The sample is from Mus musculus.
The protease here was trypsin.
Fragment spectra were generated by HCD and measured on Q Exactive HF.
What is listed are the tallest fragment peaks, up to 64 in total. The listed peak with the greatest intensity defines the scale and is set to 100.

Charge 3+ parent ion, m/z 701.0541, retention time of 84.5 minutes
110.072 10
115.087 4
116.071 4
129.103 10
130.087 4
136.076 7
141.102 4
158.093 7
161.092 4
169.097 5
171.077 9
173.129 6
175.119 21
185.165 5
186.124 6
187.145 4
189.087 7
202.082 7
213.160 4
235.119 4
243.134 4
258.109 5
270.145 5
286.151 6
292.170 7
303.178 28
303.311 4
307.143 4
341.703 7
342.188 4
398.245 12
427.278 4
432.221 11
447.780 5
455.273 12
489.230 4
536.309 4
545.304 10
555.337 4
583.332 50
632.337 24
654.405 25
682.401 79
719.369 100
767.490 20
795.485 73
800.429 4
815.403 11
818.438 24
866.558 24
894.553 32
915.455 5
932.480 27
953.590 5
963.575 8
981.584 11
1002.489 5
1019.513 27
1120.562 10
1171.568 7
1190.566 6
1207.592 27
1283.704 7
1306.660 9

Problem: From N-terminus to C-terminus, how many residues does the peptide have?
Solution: 20 residues.

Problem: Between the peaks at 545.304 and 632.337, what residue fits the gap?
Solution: The separation is 87.033, consistent with serine (S) at residue mass 87.032.

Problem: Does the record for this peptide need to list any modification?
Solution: No, none to report.

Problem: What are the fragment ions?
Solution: 175.12 is y(1)+ +R, 303.18 is y(3)+ +GA, 432.22 is y(4)+ +E, 545.30 is y(5)+ +L, 632.34 is y(6)+ +S, 719.37 is y(7)+ +S, 818.44 is y(8)+ +V, 932.48 is y(9)+ +N, 1019.51 is y(10)+ +S, 1120.56 is y(11)+ +T, 1207.59 is y(12)+ +S, 1306.66 is y(13)+ +V, 342.19 is b(3)+ +RQG, 455.27 is b(4)+ +I, 583.33 is b(5)+ +Q, 292.17 is b(5)++, 682.40 is b(6)+ +V, 341.70 is b(6)++, 795.49 is b(7)+ +L, 398.25 is b(7)++, 894.55 is b(8)+ +V, 447.78 is b(8)++, 981.58 is b(9)+ +S, 1283.70 is b(12)+ +TSN, 158.09 is y(1)-NH3+, 286.15 is y(3)-NH3+, 800.43 is y(8)-H2O+, 915.46 is y(9)-NH3+, 1002.49 is y(10)-NH3+, 1190.57 is y(12)-NH3+, 963.58 is b(9)-H2O+, 427.28 is a(4)+, 555.34 is a(5)+, 654.41 is a(6)+, 767.49 is a(7)+, 866.56 is a(8)+, 953.59 is a(9)+, 161.09 is ST-CO internal, 171.08 is ST-H2O internal, 185.17 is VL-CO internal, 189.09 is ST internal, 202.08 is SN internal, 213.16 is VL internal, 243.13 is LE internal, 258.11 is EGA internal

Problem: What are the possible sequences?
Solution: RQGIQVLVSTSNVSSLEGAR
ID confidence: confident

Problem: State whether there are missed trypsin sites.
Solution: Missed sites: 1, after R1.